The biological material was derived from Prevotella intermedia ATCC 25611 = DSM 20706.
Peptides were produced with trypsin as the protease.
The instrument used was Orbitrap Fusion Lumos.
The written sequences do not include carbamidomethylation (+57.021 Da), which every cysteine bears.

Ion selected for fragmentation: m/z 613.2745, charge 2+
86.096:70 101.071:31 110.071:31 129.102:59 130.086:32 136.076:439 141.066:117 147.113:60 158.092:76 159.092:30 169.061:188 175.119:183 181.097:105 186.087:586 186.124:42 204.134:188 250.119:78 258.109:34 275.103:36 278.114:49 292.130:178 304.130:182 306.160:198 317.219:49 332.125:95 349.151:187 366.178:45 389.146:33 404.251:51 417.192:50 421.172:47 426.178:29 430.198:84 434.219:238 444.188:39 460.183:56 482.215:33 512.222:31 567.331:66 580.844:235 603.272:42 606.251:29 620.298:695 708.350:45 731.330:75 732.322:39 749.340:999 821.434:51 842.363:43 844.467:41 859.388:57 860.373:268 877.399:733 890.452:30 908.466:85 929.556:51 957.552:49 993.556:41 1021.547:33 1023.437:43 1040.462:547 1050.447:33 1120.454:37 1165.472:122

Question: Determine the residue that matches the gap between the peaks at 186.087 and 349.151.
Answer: The step is 163.064; tyrosine (Y) has residue mass 163.063 and matches it.

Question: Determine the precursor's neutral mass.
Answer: Computed: 1224.534 Da. Method: (m/z − 1.00728) × 2.

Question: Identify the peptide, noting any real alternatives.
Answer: ANYQEWQMR
Conf.: firm, 99%

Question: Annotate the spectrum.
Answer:
- imm Q, 101.071
- imm Y, 136.076
- a2, 158.092
- imm W, 159.092
- b2-17, 169.061
- y1, 175.119
- b2, 186.087
- NY-28 internal, 250.119
- QE internal, 258.109
- NY internal, 278.114
- YQ internal, 292.130
- y2, 306.160
- b3-17, 332.125
- b3, 349.151
- y3-17, 417.192
- YQE internal, 421.172
- QEW-18 internal, 426.178
- y6-18(2+), 430.198
- y3, 434.219
- QEW internal, 444.188
- b4-17, 460.183
- y7-17(2+), 512.222
- y4-17, 603.272
- b5, 606.251
- y4, 620.298
- y5-18, 731.330
- y5, 749.340
- y6-18, 859.388
- y6-17, 860.373
- y6, 877.399
- y7-17, 1023.437
- y7, 1040.462